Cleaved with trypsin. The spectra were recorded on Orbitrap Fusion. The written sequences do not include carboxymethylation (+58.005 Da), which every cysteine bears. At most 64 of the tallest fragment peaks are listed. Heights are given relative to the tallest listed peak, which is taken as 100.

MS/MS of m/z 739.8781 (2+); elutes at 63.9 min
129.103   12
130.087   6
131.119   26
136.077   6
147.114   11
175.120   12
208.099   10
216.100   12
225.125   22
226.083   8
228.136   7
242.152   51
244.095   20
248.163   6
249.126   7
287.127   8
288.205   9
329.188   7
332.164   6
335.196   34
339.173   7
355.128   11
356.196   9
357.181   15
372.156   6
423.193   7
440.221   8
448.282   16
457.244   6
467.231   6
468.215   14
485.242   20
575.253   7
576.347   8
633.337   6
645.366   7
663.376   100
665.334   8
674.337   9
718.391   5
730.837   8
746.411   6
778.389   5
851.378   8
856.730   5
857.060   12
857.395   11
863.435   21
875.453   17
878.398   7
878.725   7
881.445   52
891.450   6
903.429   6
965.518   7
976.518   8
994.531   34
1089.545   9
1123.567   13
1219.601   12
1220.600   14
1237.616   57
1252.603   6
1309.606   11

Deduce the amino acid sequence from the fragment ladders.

Neutral mass 1477.742 Da (precursor m/z 739.8781, 2+).

y ions read from the C-terminal end; the starting point is water plus a proton (19.018):
y1 147.114: +128.096 = K
y2 248.163: +101.049 = T
y3 335.196: +87.033 = S
y4 448.282: +113.086 = L/I
y5 576.347: +128.065 = Q
y6 663.376: +87.029 = S
y? 881.445: +218.069 = a mass that would fit A + M(+15.99), or M + S
y? 994.531: +113.086 = L/I
y? 1123.567: +129.036 = E
y? 1237.616: +114.049 = N
Delta (MH+ - last y): 241.13 = a mass that would fit L/I + Q

b series, reading in from the N-terminus, initial value a proton (1.007):
b2 242.152: +241.145 = a mass that would fit L/I + Q
b3 356.196: +114.044 = N
b4 485.242: +129.046 = E
b? 903.429: +418.187 = a stretch of undetermined residues

That gives [gap 241.145]NEL[gap 218.069]SQLSTK; these steps do not settle the rest. Mass does not tell L from I, so L stands for either.

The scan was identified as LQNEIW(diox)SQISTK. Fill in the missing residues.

LQ accounts for the 241.145 gap (calc. 241.143).
W(diox) accounts for the 218.069 gap (calc. 218.069).
Total: 1477.741 Da calculated, 1477.742 Da from the precursor.

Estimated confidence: probable, 90%
Assigned peaks: y1-H2O (129.103), y1-NH3 (130.087), y1 (147.114), int SQ (216.100), b2-NH3 (225.125), int NE-H2O (226.083), b2 (242.152), int NE (244.095), y2 (248.163), int SQI (329.188), int IW(diox) (332.164), y3 (335.196), b3-NH3 (339.173), b3 (356.196), int NEI (357.181), int QNE (372.156), y4 (448.282), a4 (457.244), b4-H2O (467.231), b4-NH3 (468.215), b4 (485.242), int NEIW(diox) (575.253), y5 (576.347), y6-H2O (645.366), y6 (663.376), y11-H2O(2+) (674.337), y7-H2O (863.435), y7 (881.445), b7 (903.429), y8-H2O (976.518), y8 (994.531), y9 (1123.567), y10-H2O (1219.601), y10-NH3 (1220.600), y10 (1237.616)